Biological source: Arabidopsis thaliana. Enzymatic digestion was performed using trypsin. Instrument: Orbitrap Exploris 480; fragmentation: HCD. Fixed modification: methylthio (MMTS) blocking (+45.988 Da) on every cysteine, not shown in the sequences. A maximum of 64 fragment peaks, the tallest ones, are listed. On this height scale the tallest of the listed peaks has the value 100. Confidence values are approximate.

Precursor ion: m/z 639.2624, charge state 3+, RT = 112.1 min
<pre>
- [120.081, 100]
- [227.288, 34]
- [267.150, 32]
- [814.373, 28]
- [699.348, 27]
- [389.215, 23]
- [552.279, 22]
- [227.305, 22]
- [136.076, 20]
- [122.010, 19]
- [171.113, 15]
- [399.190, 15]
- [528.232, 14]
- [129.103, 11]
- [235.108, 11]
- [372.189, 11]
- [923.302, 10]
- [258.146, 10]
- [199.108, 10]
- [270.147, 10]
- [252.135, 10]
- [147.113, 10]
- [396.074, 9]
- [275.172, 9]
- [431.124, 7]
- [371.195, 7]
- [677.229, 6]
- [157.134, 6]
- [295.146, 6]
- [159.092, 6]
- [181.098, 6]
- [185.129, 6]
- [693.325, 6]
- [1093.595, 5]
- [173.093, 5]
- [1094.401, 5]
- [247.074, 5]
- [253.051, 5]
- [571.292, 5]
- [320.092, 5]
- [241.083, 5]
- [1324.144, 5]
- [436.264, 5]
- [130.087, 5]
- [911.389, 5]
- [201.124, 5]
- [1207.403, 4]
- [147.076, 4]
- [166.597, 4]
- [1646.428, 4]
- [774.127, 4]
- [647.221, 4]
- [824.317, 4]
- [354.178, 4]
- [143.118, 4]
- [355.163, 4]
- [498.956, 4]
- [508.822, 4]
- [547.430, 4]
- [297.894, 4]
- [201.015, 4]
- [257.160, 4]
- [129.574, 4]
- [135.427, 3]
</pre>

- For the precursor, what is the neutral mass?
  A neutral mass of 1914.765 Da follows from (m/z − 1.00728) × 3.

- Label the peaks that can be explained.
  y1+ +K (147.11) | y2+ +Q (275.17) | y3+ +N (389.22) | y4+ +Y (552.28) | y5+ +F (699.35) | y6+ +D (814.37) | b2+ +FF (295.15) | b6+ (693.33) | y1-H2O+ (129.10) | y1-NH3+ (130.09) | y2-H2O+ (257.16) | y2-NH3+ (258.15) | y2-NH3++ (129.57) | y3-NH3+ (372.19) | a2+ (267.15) | internal PT-CO (171.11) | internal TA (173.09) | internal PT-H2O (181.10) | internal PT (199.11) | internal MD (247.07) | internal PTA-H2O (252.14) | internal PTA (270.15) | internal CMD (396.07) | internal PTAE (399.19) | internal PTAEE (528.23) | internal PTAEEC (677.23) | F immonium (120.08) | Y immonium (136.08)

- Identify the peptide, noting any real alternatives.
    FFPTAEECMDFYNQK | 99%

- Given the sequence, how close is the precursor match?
  Calculated m/z 639.2615 implies an error of +1.4 ppm.

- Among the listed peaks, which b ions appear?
  b2 and b6.